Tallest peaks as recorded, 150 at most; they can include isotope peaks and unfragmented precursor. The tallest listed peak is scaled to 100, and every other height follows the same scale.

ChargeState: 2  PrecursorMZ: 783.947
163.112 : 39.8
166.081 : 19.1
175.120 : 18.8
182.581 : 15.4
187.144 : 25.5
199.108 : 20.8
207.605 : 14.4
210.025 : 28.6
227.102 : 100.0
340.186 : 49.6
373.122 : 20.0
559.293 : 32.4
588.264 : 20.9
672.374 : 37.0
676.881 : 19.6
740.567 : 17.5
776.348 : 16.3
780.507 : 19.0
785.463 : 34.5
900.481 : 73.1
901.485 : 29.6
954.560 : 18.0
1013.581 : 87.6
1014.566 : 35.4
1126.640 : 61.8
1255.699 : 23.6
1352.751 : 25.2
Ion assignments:
* 175.120 = y1 +R
* 559.293 = y4 +QQQ
* 672.374 = y5 +I
* 900.481 = y7 +DL
* 1013.581 = y8 +I
* 1126.640 = y9 +I
* 1255.699 = y10 +E
* 1352.751 = y11 +P
* 676.881 = y11 2+
* 187.144 = a2
* 199.108 = internal-TP
* 227.102 = internal-PE
* 340.186 = internal-PEI
* 901.485 = y7 13C
Peptide call: ITPEIIDLIQQQR - almost certain
Theoretical neutral mass: 1565.8777 Da; Explained intensity: 67%; Bonds covered: 8 of 12; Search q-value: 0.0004; Neutral mass: 1565.879 Da; Residues the ladder does not order: I1-T2, D7-L8

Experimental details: Peptides were generated by digestion with trypsin. Tandem mass spectra were obtained on Q Exactive by means of HCD fragmentation.